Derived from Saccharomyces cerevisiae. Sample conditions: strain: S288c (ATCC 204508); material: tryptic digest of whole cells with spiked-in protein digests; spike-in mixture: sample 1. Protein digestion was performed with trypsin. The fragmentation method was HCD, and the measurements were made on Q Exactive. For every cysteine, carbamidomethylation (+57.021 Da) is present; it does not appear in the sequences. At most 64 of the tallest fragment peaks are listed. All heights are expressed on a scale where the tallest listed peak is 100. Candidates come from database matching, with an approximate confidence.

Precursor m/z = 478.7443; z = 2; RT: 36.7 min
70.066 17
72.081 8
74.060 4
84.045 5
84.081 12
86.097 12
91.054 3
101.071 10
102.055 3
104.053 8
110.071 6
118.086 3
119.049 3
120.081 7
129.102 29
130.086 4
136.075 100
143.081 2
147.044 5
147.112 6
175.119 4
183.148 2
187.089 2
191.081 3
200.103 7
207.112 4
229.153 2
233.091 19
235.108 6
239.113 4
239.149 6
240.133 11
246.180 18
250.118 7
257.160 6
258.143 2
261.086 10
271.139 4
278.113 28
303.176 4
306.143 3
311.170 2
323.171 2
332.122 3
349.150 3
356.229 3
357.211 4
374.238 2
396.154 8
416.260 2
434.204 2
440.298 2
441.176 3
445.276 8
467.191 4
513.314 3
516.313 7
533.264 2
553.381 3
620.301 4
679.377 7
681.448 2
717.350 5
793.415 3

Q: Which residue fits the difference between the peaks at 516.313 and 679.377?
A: The spacing of 163.064 matches tyrosine (Y), whose residue mass is 163.063.

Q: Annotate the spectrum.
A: {"118.086": "y1", "246.180": "y2", "374.238": "y3", "445.276": "y4", "516.313": "y5", "679.377": "y6", "793.415": "y7", "278.113": "b2", "441.176": "b3", "229.153": "y2-NH3", "356.229": "y3-H2O", "357.211": "y3-NH3", "261.086": "b2-NH3", "250.118": "a2", "143.081": "internal-AA", "200.103": "internal-AQ", "207.112": "internal-YA-CO", "235.108": "internal-YA", "257.160": "internal-QK", "271.139": "internal-AAQ", "306.143": "internal-YAA", "349.150": "internal-NYA", "434.204": "internal-YAAQ", "72.081": "V immonium", "84.045": "Q-NH3 immonium", "84.081": "K-NH3 immonium", "101.071": "Q immonium", "136.075": "Y immonium"}

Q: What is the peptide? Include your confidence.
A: YNYAAQKV [99%]